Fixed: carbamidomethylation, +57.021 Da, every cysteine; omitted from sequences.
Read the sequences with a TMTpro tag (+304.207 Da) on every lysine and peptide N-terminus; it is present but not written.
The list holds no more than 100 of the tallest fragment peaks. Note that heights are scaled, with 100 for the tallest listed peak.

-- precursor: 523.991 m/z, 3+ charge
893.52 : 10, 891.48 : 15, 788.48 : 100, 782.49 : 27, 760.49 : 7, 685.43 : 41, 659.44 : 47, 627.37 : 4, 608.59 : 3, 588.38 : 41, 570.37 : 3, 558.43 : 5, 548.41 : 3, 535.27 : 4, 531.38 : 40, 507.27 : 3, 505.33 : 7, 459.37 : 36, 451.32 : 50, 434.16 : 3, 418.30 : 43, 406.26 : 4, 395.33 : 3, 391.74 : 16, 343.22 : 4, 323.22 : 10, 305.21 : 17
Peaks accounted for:
- y1, 451.32
- y2, 588.38
- y3, 685.43
- y3²⁺, 343.22
- y4, 782.49
- y4²⁺, 391.74
- b1, 418.30
- b2, 531.38
- b3, 659.44
- b4, 788.48
- y2-H2O, 570.37
- y5-H2O, 893.52
- a4, 760.49
- tag ion, 305.21
Plausible peptides: {"IIQEPPHK": "99%"}
Formula: C60[13C]14H122N14[15N]4O18
Explained intensity: 82%
Cleavages seen: 7 of 7
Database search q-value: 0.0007
Source protein: Transcription elongation regulator 1 (TCERG1, O14776)
Taxon: Homo sapiens
Precursor neutral mass: 1568.951 Da

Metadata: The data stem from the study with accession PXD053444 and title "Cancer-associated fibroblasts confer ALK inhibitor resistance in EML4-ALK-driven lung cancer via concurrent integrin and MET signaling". Organism: Homo sapiens. Sample conditions: run type: fraction series; extract: whole proteome (no phospho-enrichment); tmt channels: vehicle (DMSO) or ALK inhibitor (AL1), monoculture or coculture with fibroblasts, 4 replicates each; fraction: 17. The digesting enzyme was trypsin. Measured on Q Exactive.